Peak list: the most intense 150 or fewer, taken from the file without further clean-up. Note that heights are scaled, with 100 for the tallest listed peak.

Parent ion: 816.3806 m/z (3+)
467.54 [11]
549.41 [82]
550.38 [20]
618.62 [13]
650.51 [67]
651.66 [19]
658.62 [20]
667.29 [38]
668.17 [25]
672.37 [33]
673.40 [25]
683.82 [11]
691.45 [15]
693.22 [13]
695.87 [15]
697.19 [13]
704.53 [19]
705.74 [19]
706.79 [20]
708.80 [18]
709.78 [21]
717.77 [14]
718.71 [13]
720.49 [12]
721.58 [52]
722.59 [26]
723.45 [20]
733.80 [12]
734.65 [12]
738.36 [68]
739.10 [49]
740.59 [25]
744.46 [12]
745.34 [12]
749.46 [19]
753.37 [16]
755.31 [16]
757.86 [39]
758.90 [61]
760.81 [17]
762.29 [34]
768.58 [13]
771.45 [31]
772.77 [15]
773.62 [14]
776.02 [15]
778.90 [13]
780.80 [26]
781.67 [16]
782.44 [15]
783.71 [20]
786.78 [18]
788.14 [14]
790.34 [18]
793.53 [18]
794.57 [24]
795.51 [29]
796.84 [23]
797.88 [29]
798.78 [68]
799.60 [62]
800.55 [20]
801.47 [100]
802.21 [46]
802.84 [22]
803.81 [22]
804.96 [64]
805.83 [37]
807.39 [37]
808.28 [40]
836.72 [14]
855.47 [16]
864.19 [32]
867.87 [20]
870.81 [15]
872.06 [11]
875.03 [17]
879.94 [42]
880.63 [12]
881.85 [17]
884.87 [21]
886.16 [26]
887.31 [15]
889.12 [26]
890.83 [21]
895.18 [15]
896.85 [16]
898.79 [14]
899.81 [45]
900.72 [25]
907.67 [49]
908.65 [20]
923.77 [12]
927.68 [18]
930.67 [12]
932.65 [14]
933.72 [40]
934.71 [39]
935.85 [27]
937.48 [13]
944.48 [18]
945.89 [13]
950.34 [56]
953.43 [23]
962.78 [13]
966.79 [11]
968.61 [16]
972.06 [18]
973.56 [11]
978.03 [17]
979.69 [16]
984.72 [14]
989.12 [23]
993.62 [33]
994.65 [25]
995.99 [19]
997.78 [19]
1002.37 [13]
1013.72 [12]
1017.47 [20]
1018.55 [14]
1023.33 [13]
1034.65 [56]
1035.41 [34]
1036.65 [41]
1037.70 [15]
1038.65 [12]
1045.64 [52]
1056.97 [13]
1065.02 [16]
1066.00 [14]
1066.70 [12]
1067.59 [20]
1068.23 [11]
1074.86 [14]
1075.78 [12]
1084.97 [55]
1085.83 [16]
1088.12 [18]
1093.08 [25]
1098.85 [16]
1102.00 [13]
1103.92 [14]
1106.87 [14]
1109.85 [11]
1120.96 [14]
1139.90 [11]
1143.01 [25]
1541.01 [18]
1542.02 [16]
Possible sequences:
1. YVDFFEPNTQAVEWATPW[Trp->Kynurenin]SR	85%
Molecular formula: C114H155N27O34
Error: -1.2 ppm
Species: Selaginella moellendorffii
Precursor neutral mass: 2446.120 Da
Residues the ladder does not order: Y1-F5, P7-V12, P17-R20
Matched peaks: 549.41 y4, 550.38 y4 isotope, 650.51 y5, 651.66 y5 isotope, 672.37 b5, 704.53 y6-NH3, 721.58 y6, 722.59 y6 isotope, 801.47 b6, 864.19 b14++, 899.81 b15++, 907.67 y7, 908.65 y7 isotope, 950.34 b16++, 1036.65 y8, 1037.70 y8 isotope

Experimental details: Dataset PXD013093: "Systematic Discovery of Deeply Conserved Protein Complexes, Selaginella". Sample: Selaginella moellendorffii. Experimental condition: run type: fraction series; material: green tissue; extract: native protein extract, size exclusion chromatography; fraction: SEC fraction 12. The protease here was trypsin. Instrument of acquisition: Orbitrap Fusion Lumos. Fragment tolerance: 0.5 m/z.